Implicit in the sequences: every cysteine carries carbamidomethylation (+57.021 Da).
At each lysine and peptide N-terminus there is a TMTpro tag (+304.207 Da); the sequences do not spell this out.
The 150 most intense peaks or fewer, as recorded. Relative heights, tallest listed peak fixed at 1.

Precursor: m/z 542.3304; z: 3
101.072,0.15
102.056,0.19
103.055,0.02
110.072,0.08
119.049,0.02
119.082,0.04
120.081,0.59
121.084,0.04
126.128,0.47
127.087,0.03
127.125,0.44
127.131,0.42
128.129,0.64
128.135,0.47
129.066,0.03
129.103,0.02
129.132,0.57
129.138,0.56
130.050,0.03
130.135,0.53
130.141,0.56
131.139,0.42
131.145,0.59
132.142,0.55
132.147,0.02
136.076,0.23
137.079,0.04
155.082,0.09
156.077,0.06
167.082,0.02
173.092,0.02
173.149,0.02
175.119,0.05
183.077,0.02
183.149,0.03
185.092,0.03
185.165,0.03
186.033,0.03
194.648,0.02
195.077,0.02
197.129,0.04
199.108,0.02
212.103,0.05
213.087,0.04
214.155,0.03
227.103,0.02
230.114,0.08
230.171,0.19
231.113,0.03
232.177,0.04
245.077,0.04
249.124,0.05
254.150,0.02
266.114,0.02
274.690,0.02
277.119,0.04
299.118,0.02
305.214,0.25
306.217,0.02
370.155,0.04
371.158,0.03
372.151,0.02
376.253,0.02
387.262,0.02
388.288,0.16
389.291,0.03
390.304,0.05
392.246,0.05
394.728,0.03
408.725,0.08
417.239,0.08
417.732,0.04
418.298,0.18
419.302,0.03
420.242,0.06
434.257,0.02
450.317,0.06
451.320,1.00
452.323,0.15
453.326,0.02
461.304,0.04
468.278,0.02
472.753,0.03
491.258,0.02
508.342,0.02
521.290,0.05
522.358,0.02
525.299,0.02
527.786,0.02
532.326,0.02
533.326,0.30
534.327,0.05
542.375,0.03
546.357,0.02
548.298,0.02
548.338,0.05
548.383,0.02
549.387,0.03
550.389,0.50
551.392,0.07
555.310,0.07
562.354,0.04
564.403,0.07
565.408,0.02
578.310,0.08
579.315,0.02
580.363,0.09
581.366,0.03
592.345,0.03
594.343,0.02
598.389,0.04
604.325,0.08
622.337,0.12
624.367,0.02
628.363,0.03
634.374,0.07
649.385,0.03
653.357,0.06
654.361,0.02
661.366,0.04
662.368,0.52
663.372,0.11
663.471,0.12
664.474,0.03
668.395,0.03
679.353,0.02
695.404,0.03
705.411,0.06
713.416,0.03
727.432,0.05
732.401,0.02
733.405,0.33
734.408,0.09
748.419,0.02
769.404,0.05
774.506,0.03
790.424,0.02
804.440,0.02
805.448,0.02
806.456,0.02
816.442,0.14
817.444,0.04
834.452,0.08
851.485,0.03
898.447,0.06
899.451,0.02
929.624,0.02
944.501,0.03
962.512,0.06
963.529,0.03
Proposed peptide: IDEATQLVK [confident]
Modified residues: only the fixed ones
Formula: C60[13C]14H127N13[15N]4O22
Share of listed intensity explained: 71%
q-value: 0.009
Measured neutral mass: 1623.969 Da
Assigned peaks: 101.072 immonium Q, 102.056 immonium E, 126.128 reporter ion, 127.125 reporter ion, 127.131 reporter ion, 128.129 reporter ion, 128.135 reporter ion, 129.132 reporter ion, 129.138 reporter ion, 130.135 reporter ion, 130.141 reporter ion, 131.139 reporter ion, 131.145 reporter ion, 132.142 reporter ion, 132.147 reporter ion, 155.082 int(AT-H2O), 173.092 int(AT), 212.103 int(TQ-H2O), 230.114 int(TQ), 245.077 int(DE), 305.214 tag ion, 306.217 tag ion+i, 390.304 a1, 418.298 b1, 419.302 b1+i, 451.320 y1, 452.323 y1+i, 453.326 y1+2i, 533.326 b2, 534.327 b2+i, 550.389 y2, 551.392 y2+i, 634.374 a3, 662.368 b3, 663.372 b3+i, 663.471 y3, 664.474 y3+i, 705.411 a4, 733.405 b4, 734.408 b4+i, 774.506 y4-NH3, 806.456 a5, 816.442 b5-H2O, 817.444 b5-H2O+i, 834.452 b5, 944.501 b6-H2O, 962.512 b6

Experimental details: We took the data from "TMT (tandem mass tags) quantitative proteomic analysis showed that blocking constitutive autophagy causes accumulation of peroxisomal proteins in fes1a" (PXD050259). The biological source of the sample is Arabidopsis thaliana. Enzyme used for proteolysis: trypsin. Fragment spectra were generated by HCD and measured on Q Exactive HF.